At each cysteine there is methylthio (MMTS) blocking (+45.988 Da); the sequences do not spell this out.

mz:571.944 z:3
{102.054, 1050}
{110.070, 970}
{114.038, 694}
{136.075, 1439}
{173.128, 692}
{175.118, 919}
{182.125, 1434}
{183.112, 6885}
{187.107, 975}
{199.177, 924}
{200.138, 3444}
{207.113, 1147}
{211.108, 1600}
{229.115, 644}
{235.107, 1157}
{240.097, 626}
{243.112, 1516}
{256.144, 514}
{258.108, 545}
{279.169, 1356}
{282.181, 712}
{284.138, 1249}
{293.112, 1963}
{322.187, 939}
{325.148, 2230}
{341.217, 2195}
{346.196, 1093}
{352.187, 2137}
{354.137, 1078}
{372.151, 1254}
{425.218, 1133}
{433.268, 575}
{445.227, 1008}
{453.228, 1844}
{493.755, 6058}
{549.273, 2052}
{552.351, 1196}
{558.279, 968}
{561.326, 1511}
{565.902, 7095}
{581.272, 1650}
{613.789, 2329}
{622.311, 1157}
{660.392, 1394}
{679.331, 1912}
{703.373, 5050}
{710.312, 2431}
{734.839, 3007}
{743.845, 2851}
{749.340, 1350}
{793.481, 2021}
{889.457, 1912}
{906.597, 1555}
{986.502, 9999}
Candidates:
* QVENQEPWHLMFR [0.99]
PTMs: none
Elemental formula: C77H112N22O21S
Explained intensity: 56%
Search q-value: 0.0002
From protein: Uncharacterized protein (POCTA_138.1.T1560028, A0A8S1YLJ1)
Protein positions: 557-569
Precursor neutral mass: 1712.810 Da
Order not shown by the fragments: Q1-V2, H9-L10
Fragment matches: 102.054 imm(E), 110.070 imm(H), 175.118 y1, 200.138 a2, 211.108 b2-NH3, 240.097 int. QE-H2O, 256.144 int. PW-CO, 258.108 int. QE, 284.138 int. PW, 322.187 y2, 352.187 y5++, 372.151 int. ENQ, 445.227 y6++, 453.228 y3, 493.755 y7++, 549.273 y8-H2O++, 558.279 y8++, 581.272 b5-H2O, 613.789 y9-NH3++, 622.311 y9++, 679.331 y10++, 703.373 y5, 710.312 b6-H2O, 734.839 y11-H2O++, 743.845 y11++, 889.457 y6, 986.502 y7

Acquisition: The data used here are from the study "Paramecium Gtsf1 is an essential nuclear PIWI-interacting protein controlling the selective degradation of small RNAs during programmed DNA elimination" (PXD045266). Organism: Paramecium triaurelia. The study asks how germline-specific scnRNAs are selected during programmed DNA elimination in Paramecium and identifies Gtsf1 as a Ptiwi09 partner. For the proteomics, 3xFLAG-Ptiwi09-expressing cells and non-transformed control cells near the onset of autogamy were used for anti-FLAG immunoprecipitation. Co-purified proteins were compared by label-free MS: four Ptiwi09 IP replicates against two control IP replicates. Peptides were produced with trypsin as the protease. The mass spectrometer was LTQ Orbitrap Elite.